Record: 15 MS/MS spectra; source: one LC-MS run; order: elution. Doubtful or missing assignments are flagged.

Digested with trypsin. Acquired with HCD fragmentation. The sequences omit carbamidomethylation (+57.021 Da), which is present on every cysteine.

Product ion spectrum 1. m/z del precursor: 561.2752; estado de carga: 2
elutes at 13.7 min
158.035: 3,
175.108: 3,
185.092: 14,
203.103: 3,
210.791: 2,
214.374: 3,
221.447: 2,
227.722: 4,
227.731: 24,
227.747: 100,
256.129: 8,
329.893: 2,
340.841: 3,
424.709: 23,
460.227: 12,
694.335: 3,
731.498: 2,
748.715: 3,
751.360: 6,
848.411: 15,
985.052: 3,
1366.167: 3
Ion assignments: y8 694.335, y9 751.360, y10 848.411, y10^2+ 424.709, y11^2+ 460.227, b2 203.103, b2-18 185.092, b3-18 256.129, a2 175.108
Peptide candidates: {"TTAPGGSASSGTK": 0.90}
Modified residues: none | Bond coverage: 4 of 12

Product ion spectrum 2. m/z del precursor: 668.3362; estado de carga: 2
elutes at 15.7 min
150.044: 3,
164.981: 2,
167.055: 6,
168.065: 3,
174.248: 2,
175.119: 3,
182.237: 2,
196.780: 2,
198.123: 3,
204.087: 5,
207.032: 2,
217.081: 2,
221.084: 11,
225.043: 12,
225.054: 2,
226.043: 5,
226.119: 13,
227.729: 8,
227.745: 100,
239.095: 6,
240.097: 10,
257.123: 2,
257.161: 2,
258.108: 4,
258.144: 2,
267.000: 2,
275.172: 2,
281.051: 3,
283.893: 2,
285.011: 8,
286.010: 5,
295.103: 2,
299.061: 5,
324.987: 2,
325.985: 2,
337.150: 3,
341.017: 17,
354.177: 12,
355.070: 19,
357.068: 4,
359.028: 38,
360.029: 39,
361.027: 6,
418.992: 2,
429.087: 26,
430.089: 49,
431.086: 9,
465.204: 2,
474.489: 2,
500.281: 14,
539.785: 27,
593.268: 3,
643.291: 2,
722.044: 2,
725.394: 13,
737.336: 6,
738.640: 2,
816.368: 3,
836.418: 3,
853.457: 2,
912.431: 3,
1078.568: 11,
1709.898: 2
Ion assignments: y2 275.172, y4 500.281, y6 725.394, y7 853.457, y9 1078.568, y9^2+ 539.785, b2 258.108, y2-18 257.161, y2-17 258.144, y7-17 836.418, b2-18 240.097, b3-18 337.150, b4-18 465.204, b5-18 593.268
Peptide candidates: {"EQPQQPQPQQK": 0.99}
Modified residues: none | Bond coverage: 5 of 10

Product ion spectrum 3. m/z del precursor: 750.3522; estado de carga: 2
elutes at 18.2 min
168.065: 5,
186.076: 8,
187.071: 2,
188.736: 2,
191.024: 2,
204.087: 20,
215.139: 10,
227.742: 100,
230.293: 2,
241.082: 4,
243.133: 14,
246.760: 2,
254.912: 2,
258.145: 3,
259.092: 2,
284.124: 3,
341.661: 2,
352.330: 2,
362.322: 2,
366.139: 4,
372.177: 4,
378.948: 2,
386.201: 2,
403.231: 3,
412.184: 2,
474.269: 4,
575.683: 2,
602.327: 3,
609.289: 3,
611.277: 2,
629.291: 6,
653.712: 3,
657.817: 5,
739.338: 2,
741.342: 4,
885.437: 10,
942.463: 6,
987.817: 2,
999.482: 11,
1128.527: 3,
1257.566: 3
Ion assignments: y3 403.231, y4 474.269, y5 602.327, y8 885.437, y9 942.463, y10 999.482, y11 1128.527, y12 1257.566, y12^2+ 629.291, b2 243.133, b3 372.177, y2-17 258.145, y3-17 386.201, a2 215.139, p-18^2+ 741.342, internal PGE 284.124, internal PGEQ 412.184, internal PGEQAQ 611.277
Peptide candidates: {"LEEEGGPGEQAQQK": 0.99}
Modified residues: none | Bond coverage: 8 of 13

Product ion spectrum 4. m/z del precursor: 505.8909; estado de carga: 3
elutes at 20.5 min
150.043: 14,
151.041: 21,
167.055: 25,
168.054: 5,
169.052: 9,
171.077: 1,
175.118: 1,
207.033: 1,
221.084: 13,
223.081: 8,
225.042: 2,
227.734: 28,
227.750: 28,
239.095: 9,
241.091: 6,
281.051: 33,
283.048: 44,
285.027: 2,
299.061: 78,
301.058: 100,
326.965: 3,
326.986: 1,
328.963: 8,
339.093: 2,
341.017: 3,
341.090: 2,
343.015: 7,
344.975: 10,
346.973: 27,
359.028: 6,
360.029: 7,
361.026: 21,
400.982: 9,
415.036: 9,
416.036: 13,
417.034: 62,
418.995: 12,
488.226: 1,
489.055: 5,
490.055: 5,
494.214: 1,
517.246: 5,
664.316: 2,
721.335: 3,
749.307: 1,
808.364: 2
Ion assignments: y1 175.118, y4 517.246, y5 664.316, y6 721.335, y7 808.364, y9-18^2+ 488.226
Peptide candidates: {"QSSGYANSGFNNNR": 0.90}
Modified residues: none | Bond coverage: 5 of 13

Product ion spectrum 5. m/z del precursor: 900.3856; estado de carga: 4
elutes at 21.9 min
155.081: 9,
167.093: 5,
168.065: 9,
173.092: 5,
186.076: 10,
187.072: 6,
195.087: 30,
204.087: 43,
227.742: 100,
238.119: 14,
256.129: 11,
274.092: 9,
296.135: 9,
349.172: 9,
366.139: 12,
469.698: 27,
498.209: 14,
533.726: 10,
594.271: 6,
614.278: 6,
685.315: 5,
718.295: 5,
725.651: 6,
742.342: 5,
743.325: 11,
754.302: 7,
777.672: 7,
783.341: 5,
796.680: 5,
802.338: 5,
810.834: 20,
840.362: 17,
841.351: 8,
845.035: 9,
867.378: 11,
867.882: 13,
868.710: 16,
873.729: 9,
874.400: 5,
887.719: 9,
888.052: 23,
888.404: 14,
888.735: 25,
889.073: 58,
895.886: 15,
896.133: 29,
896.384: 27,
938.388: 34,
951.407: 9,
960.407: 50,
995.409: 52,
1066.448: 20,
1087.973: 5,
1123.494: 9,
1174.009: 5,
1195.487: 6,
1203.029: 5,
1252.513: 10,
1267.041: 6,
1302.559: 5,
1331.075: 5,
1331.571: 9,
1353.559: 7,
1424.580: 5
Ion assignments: y3 349.172, y6 594.271, y7 754.302, y9 938.388, y9^2+ 469.698, y10 995.409, y10^2+ 498.209, y11 1066.448, y11^2+ 533.726, y12 1195.487, y13 1252.513, y14 1353.559, y15 1424.580, y18^2+ 840.362, b2 195.087, b3 296.135, b15^2+ 718.295, b17^2+ 810.834, b18^2+ 867.378, b19^2+ 895.886, b20^2+ 960.407, b23^2+ 1087.973, b23^3+ 725.651, b24^2+ 1123.494, b25^2+ 1174.009, b27^2+ 1267.041, b27^3+ 845.035, b28^2+ 1302.559, b28^3+ 868.710, b29^2+ 1331.075, b29^3+ 887.719, b20-18^2+ 951.407, a2 167.093, p-17^4+ 896.133, internal GP 155.081, internal TA 173.092, internal GE 187.072, internal TGP-18 238.119, internal TGP 256.129, b18^2+ isotope 867.882, b29^3+ isotope 888.052, p-17^4+ isotope 896.384, b29^2+ isotope 1331.571
Peptide candidates: {"GHTGPSSNSDHGTEAGQIGEPGTATGEAGPSCSSASDK": 0.90}
Modified residues: only the fixed ones | Bond coverage: 17 of 37

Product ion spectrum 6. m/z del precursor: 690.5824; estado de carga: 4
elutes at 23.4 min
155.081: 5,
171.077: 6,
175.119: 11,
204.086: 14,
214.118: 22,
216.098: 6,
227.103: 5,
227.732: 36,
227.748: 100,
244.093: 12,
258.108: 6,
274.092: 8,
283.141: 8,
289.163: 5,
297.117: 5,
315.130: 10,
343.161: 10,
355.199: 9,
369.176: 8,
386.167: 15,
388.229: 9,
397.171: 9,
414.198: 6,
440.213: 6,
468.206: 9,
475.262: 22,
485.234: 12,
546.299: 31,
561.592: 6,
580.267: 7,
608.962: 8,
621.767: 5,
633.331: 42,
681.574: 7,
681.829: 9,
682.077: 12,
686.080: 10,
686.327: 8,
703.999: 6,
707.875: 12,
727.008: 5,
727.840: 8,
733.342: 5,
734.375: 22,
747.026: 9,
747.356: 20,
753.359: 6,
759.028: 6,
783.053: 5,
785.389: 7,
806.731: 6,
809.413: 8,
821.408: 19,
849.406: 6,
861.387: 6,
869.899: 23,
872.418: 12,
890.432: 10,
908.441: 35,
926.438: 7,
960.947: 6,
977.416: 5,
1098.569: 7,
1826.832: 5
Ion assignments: y1 175.119, y2 289.163, y3 388.229, y4 475.262, y5 546.299, y6 633.331, y7 734.375, y8 821.408, y9 908.441, y20^2+ 960.947, y23^3+ 759.028, y26^3+ 849.406, b2 214.118, b3 343.161, b4 414.198, b5 485.234, b18^2+ 869.899, b19^2+ 926.438, y9-18 890.432, b4-17 397.171, b5-17 468.206, b18-17^2+ 861.387, p-18^4+ 686.080, p-17^4+ 686.327, internal NE-28 216.098, internal PE 227.103, internal NE 244.093, internal QE 258.108, internal NEA-18 297.117, internal NEA 315.130, internal PEK 355.199, internal EAAP 369.176, internal NEAA 386.167
Peptide candidates: {"VNEAAPEKPQEDSGTAGGISSTSASVNR": 0.99}
Modified residues: none | Bond coverage: 15 of 27

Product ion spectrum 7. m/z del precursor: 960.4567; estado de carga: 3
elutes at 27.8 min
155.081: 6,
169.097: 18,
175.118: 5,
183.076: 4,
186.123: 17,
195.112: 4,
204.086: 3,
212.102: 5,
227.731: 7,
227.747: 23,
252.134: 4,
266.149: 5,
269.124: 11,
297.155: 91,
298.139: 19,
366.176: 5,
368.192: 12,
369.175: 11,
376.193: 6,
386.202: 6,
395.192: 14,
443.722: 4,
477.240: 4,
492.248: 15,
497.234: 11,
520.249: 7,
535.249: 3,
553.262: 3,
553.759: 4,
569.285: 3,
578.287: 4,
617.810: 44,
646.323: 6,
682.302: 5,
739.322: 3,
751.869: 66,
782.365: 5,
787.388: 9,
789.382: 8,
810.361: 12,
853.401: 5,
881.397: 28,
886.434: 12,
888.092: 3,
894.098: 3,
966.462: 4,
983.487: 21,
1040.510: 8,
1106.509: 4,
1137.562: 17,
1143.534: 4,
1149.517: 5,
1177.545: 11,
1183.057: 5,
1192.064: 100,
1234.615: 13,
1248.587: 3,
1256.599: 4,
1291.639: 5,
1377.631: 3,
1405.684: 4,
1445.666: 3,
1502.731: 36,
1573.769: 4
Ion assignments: y1 175.118, y3 376.193, y4 477.240, y5 578.287, y7 789.382, y7^2+ 395.192, y8 886.434, y8^2+ 443.722, y9 983.487, y9^2+ 492.248, y10 1040.510, y11 1137.562, y11^2+ 569.285, y12 1234.615, y12^2+ 617.810, y13 1291.639, y13^2+ 646.323, y15 1405.684, y16 1502.731, y16^2+ 751.869, y17 1573.769, y17^2+ 787.388, y21^2+ 966.462, y25^2+ 1143.534, y26^2+ 1192.064, b3 298.139, b4 369.175, b5 497.234, b15 1377.631, y26-18^2+ 1183.057, b2-18 183.076, internal PG 155.081, internal AP 169.097, internal PP 195.112, internal PN 212.102, internal GPP 252.134, internal PPA 266.149, internal PGGG 269.124, internal PAQ 297.155, internal PGGGP 366.176, internal APAQ 368.192, internal PPAEGT 553.262
Peptide candidates: {"(ac)-SAPAQPPAEGTEGAAPGGGPPGPPPNTTSNR": 0.98}
Modified residues: acetylation on the N-terminus | Bond coverage: 19 of 30

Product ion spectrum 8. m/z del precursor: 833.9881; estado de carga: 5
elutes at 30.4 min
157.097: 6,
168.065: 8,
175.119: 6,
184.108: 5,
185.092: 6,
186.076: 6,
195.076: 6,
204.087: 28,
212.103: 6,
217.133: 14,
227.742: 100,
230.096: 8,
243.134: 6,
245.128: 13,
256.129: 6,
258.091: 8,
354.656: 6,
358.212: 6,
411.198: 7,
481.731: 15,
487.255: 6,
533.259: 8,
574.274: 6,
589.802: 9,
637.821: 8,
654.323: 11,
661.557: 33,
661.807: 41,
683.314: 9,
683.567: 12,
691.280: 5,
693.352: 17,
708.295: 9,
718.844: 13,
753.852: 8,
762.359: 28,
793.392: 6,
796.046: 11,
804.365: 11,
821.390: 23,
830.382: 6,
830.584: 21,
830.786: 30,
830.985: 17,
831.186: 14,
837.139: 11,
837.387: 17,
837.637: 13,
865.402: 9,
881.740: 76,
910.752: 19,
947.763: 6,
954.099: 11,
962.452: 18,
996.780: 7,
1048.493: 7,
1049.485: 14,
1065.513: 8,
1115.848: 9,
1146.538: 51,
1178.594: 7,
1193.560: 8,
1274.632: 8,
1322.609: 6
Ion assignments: y1 175.119, y7 693.352, y9 865.402, y10 962.452, y10^2+ 481.731, y11 1049.485, y12 1146.538, y13 1274.632, y13^2+ 637.821, y24^2+ 1193.560, y24^3+ 796.046, y26^3+ 881.740, y27^3+ 910.752, y29^3+ 996.780, y32^3+ 1115.848, b2 212.103, b7^2+ 354.656, b8 821.390, b8^2+ 411.198, b10 1065.513, b10^2+ 533.259, b11 1178.594, b11^2+ 589.802, b12^2+ 654.323, b13^2+ 718.844, b14^2+ 762.359, y3-17 358.212, b2-17 195.076, b7-17 691.280, b8-17 804.365, b10-17 1048.493, b14-17^2+ 753.852, a2 184.108, a8 793.392, p-18^5+ 830.382, p-17^5+ 830.584, internal SP-28 157.097, internal SP 185.092, internal PF-28 217.133, internal PC-28 230.096, internal LE 243.134, internal PF 245.128, internal PC 258.091, internal PFLE 487.255, p-17^5+ isotope 830.786, p-17^5+ 2nd isotope 830.985, p-17^5+ 3rd isotope 831.186
Peptide candidates: {"NPGSTNHIPFLEESPCGSQNSSEHSVVKPSPGDSSGSLSR": 0.90}
Modified residues: only the fixed ones | Bond coverage: 16 of 39

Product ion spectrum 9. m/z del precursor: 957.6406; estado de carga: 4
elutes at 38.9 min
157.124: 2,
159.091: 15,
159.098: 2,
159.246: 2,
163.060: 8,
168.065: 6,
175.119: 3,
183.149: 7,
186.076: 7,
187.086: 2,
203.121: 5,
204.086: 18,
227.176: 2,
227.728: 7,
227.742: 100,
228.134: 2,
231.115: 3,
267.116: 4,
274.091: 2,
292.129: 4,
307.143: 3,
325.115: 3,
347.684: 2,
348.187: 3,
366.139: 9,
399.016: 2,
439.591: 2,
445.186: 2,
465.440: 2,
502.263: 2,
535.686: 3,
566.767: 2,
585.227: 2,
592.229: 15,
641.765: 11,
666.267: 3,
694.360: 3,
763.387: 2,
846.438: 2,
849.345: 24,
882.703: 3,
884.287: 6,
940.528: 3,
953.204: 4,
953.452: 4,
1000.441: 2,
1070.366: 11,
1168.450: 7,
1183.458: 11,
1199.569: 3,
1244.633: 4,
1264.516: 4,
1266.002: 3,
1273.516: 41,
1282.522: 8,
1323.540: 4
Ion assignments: y2 307.143, y5 666.267, y20^2+ 1168.450, y22^2+ 1273.516, y22^3+ 849.345, b8 884.287, b9 1070.366, b10 1183.458, b11 1282.522, b11-18 1264.516, a2 267.116, internal IGNC 445.186, Imm-W 159.091
Peptide candidates: {"MYCGADGEWLVPIGNCLCNAGHEEQNGECQACK": 0.60, "other": 0.40}

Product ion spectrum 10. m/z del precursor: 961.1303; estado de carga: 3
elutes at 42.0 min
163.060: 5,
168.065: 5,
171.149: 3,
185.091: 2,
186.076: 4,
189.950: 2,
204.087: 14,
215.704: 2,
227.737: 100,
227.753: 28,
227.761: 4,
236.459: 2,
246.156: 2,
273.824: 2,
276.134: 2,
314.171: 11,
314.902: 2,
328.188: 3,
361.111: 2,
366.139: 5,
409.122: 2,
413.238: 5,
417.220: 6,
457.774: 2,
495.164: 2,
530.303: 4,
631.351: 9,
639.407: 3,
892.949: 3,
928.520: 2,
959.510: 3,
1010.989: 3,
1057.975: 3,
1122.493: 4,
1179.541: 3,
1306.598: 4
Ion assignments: y2 246.156, y4 417.220, y5 530.303, y6 631.351, y12 1306.598, b3 314.171, b4 413.238, b6 639.407, a2 171.149
Peptide candidates: {"VVDVILGAFGACSASQGCMNNVTLGNAR": 0.90}
Modified residues: only the fixed ones | Bond coverage: 8 of 27

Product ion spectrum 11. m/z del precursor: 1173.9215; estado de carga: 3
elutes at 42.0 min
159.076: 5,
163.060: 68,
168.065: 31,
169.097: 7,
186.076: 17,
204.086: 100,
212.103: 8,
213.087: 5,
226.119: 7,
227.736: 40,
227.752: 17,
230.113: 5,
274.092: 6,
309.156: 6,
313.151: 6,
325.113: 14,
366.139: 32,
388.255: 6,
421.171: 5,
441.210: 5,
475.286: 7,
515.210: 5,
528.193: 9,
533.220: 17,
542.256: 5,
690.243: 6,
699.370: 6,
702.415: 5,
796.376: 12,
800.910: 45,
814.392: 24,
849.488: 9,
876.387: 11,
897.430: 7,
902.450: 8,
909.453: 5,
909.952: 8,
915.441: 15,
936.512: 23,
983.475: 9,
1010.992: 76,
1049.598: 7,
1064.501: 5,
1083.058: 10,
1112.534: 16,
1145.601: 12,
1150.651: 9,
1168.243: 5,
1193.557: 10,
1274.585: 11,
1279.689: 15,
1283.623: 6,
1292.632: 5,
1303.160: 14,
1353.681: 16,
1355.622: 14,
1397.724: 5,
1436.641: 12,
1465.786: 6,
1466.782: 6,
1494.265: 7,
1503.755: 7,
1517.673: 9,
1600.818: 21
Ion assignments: y4 388.255, y5 475.286, y7 702.415, y8 849.488, y9 936.512, y10 1049.598, y11 1150.651, y12 1279.689, y14 1465.786, y22^2+ 1083.058, y26^2+ 1303.160, y27^2+ 1353.681, y30^2+ 1494.265, b5 533.220, b8 814.392, b9 915.441, b5-18 515.210, b8-18 796.376, b9-18 897.430, p-17^3+ 1168.243, internal PQS 313.151, internal PQSQ 441.210, internal PAATNS 542.256, y14 isotope 1466.782
Peptide candidates: {"DSTQTPAITPQSQPAATNSSASVETLSFNLSGALK": 0.90}
Modified residues: none | Bond coverage: 13 of 34

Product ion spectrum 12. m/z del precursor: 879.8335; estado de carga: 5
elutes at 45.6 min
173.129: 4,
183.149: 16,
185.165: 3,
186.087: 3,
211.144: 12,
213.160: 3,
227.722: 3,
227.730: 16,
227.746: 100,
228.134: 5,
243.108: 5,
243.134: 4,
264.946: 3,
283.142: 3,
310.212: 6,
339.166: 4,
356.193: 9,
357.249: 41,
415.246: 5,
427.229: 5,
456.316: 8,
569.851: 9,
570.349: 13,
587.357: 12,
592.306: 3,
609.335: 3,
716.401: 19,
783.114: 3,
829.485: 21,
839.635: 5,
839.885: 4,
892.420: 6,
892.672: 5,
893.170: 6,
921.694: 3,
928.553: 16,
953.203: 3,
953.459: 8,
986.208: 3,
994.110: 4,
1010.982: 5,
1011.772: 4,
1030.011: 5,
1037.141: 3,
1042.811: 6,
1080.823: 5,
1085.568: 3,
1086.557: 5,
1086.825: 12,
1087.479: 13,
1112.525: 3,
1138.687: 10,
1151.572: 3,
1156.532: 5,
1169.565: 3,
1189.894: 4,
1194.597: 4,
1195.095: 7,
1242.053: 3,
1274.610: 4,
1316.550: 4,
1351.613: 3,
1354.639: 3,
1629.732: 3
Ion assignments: y3 357.249, y4 456.316, y5 587.357, y6 716.401, y7 829.485, y7^2+ 415.246, y8 928.553, y10 1138.687, y10^2+ 569.851, y18^2+ 1030.011, y19^2+ 1086.557, y21^2+ 1194.597, y22^2+ 1274.610, b2 228.134, b3 356.193, b4 427.229, b10 1085.568, b20^2+ 1112.525, b28^3+ 1042.811, b31^3+ 1156.532, b3-17 339.166, b6-18 609.335, internal PIV 310.212, y10^2+ isotope 570.349, y21^2+ isotope 1195.095
Peptide candidates: {"LNQATVTSNRPGLFYGQCSEICGSNHSFMPIVLEMVPLK": 0.90}
Modified residues: only the fixed ones | Bond coverage: 16 of 38

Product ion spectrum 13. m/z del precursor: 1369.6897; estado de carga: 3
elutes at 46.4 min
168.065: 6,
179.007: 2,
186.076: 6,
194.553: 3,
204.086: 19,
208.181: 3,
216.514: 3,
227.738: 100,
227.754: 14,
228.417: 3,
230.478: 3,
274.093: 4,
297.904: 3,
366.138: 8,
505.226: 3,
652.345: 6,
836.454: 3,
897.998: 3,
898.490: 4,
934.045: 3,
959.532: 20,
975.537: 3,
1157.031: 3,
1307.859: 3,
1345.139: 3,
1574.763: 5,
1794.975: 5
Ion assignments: y5 652.345, y8 959.532, y17 1794.975, y17^2+ 897.998, b31^2+ 1574.763
Peptide candidates: {"SQQQKPEEEAVSSSQSPAATEIPGPLGSDLVPPLPFFNK": 0.60, "other": 0.40}

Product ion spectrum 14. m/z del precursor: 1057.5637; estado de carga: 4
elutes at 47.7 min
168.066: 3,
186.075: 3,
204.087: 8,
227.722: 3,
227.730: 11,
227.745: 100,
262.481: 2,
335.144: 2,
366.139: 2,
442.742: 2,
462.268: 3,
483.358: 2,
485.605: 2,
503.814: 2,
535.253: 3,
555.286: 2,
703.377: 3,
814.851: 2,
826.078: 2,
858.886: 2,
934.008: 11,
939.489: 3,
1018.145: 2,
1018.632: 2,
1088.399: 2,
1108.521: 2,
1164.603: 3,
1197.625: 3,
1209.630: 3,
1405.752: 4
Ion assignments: y5 555.286, y11 1209.630, y13 1405.752, y13^2+ 703.377, y18^2+ 934.008, b10 1197.625
Peptide candidates: {"QQTQQLQTLQPQPPQPDPPPIPPGPIPVPMALLEPEPGR": 0.60, "other": 0.40}

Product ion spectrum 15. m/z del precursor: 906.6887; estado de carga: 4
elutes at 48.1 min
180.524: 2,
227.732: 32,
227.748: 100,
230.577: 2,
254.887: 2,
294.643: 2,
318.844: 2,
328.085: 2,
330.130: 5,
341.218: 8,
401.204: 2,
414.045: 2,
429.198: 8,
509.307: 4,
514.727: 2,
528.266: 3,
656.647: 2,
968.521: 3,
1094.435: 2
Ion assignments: y3 341.218, y5 509.307, y9 968.521, b3 330.130, b4 429.198, b5 528.266, a4 401.204
Peptide candidates: {"AEEVVPPAMYQFSQYVCQQTGLEMSQLPAPPK": 0.60, "other": 0.40}